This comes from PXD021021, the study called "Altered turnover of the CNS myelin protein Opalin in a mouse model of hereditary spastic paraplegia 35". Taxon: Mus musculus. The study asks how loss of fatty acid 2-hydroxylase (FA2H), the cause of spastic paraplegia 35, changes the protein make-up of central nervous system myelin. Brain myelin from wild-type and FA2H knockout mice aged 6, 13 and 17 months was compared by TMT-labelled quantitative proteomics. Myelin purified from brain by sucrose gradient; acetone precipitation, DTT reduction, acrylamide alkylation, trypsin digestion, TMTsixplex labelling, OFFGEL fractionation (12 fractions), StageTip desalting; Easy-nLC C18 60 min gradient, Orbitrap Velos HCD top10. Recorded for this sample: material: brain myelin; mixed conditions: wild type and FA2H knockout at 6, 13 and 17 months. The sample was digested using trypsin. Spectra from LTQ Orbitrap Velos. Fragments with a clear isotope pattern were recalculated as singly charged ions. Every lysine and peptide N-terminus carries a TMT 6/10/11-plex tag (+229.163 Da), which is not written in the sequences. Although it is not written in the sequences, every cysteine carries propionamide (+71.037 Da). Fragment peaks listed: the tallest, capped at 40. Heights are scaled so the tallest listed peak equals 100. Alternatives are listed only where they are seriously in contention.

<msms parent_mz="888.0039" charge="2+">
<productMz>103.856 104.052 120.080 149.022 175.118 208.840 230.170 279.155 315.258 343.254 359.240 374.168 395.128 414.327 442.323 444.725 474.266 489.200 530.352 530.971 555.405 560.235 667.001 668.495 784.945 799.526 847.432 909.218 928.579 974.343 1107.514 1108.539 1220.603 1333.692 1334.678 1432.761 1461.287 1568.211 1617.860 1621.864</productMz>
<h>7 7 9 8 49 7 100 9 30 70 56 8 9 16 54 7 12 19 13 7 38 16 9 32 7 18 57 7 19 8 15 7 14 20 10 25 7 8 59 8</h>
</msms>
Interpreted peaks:
175.12  y1 +R
359.24  y3 +AL
474.27  y4 +D
847.43  y7 +PFE
1107.51  y9 +ME
1220.60  y10 +L
1333.69  y11 +I
1432.76  y12 +V
343.25  b1 +L
442.32  b2 +V
555.41  b3 +I
668.50  b4 +L
799.53  b5 +M
928.58  b6 +E
315.26  a1
414.33  a2
374.17  int. EPF
489.20  int. PFED
560.24  int. PFEDA
104.05  Imm-M
120.08  Imm-F
230.17  cleaved tag
Proposed peptide: LVILMEPFEDALR, probability 99%
PTMs: only the fixed ones
Elemental formula: C79[13C]4H136N17[15N]O22S
Cleavages seen: 9 of 12
Source protein: Long-chain-fatty-acid--CoA ligase 6 (Acsl6, Q91WC3)
Species: Mus musculus
Residues whose order the peaks leave open: P7-E9, A11-L12